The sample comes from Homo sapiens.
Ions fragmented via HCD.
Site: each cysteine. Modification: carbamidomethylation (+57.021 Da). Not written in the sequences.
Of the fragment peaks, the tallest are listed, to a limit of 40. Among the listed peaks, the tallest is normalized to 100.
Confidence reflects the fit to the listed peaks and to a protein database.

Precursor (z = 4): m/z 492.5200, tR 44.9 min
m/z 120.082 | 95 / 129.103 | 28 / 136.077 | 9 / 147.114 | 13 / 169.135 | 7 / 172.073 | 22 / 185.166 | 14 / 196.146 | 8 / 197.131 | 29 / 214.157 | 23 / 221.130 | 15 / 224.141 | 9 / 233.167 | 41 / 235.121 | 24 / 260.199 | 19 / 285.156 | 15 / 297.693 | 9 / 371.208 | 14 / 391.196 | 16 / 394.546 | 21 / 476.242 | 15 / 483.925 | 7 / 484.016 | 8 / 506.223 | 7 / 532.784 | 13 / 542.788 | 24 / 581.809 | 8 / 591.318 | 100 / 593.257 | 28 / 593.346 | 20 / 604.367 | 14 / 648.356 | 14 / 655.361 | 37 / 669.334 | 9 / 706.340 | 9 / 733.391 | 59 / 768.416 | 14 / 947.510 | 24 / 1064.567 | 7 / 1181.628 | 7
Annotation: 120.082 F immonium, 129.103 y1-H2O+, 147.114 y1+, 172.073 internal GN, 214.157 a2+, 224.141 b2-H2O+, 235.121 internal PH, 260.199 y2+, 285.156 internal IGN, 371.208 b3-H2O+, 394.546 y10+++, 542.788 y9++, 591.318 y10++, 604.367 y5+, 655.361 b6-H2O+, 733.391 y13++, 947.510 y8+, 1181.628 y10+
Possible sequences:
1) QLFIGNLPHEVDKSELK (good, 90%)
Modifications: none; Chemical formula: C89H143N23O27; Mass error: -0.8 ppm; Share of listed intensity explained: 64%; Protein: Ras GTPase-activating protein-binding protein 1 (G3BP1, Q13283); Position in protein: 341-357; Taxon: Homo sapiens